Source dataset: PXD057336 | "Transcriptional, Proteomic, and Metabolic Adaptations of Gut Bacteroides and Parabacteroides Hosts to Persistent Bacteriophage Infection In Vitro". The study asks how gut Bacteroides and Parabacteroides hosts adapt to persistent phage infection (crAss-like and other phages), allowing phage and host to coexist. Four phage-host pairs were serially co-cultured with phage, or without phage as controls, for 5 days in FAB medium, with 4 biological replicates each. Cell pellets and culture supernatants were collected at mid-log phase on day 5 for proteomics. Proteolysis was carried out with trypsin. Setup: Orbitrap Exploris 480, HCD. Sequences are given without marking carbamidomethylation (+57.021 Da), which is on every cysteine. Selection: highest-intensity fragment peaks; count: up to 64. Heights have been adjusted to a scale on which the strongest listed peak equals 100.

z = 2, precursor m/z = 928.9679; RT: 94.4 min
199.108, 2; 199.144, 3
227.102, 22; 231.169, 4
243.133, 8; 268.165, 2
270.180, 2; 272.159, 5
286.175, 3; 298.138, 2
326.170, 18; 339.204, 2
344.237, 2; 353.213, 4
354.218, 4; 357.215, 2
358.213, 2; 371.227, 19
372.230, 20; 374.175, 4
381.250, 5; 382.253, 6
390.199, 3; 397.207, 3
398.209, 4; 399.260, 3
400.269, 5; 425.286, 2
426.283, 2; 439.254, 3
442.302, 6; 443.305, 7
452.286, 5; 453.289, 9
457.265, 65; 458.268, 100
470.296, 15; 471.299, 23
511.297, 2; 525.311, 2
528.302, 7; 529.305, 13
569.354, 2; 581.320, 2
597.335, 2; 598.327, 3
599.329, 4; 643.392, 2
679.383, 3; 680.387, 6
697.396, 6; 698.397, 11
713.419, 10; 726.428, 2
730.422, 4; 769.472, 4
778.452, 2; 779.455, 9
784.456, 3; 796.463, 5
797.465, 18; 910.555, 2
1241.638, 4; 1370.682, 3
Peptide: IEMLENDDLAPLIDQK (confidence 90%)
Precursor mass error: -1.3 ppm; Bond coverage: 7 of 15; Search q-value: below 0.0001; Order not fixed by the main ion series: I1-E2, N6-L9, P11-I13, D14-K16
Ion assignments: 390.20 y3; 713.42 y6; 784.46 y7; 1241.64 y11; 1370.68 y12; 243.13 b2; 374.18 b3